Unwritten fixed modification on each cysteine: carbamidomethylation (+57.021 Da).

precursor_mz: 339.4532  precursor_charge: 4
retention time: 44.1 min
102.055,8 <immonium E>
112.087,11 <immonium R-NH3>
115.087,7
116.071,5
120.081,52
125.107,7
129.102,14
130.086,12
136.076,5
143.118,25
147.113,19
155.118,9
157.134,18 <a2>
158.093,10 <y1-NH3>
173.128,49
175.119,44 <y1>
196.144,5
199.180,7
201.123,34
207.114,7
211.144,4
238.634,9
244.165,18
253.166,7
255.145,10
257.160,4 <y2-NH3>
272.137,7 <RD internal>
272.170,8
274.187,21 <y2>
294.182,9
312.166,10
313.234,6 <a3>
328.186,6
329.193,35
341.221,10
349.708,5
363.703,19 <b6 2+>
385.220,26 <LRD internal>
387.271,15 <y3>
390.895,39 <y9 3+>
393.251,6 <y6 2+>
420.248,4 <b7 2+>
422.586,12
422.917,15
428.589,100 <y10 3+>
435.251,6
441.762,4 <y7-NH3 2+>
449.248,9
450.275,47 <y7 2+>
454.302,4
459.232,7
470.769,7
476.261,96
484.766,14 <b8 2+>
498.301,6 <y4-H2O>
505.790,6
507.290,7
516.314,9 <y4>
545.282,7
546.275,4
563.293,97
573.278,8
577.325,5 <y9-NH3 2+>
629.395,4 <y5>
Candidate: ALRDNRIELVR
P(correct): 0.99
Molecular formula: C57H103N21O17
Share of listed intensity explained: 39%
Backbone bonds with an ion: 9 of 10
From protein: Cell adhesion molecule 2 (Cadm2, Q8BLQ9)
Precursor neutral mass: 1353.784 Da
Order taken from the database: R3-D4

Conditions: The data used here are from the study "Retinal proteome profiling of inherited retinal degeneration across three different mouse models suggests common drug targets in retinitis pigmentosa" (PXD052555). The sample was prepared from Mus musculus. The sample: material: retina; genotype: wild type; health: healthy; time: postnatal day 38; setting: dark rearing to postnatal day 28, then cyclic light rearing for 9 days; sex: female. Peptides were produced with trypsin as the protease. Instrument and fragmentation method: Q Exactive, HCD.